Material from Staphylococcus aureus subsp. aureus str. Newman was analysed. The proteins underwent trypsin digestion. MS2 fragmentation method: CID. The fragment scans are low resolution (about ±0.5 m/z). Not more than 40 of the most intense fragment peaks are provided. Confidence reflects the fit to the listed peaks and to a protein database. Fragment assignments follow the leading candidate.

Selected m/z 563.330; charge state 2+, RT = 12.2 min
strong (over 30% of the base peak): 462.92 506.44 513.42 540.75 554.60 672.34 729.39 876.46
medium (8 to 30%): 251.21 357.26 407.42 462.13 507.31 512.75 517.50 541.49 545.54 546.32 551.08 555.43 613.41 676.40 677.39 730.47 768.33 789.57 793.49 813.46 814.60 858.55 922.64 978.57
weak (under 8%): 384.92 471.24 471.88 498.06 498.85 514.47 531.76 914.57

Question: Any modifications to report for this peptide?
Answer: No modifications to list.

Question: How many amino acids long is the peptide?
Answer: 9 residues in total.

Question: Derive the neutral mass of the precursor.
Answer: 1124.645 Da, found by subtracting 1.00728 from the m/z and multiplying the difference by 2.

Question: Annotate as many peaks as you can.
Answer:
ion	m/z
y4	513.42
y5	676.40
y6	813.46
y6^2	407.42
y7^2	471.24
b5	613.41
p-H2O^2	554.60
y4 13C	514.47
y5 13C	677.39
y6 13C	814.60

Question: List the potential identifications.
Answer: LAQHYPLKR
Conf.: 0.99
Next best: none found

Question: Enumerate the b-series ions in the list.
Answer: b5.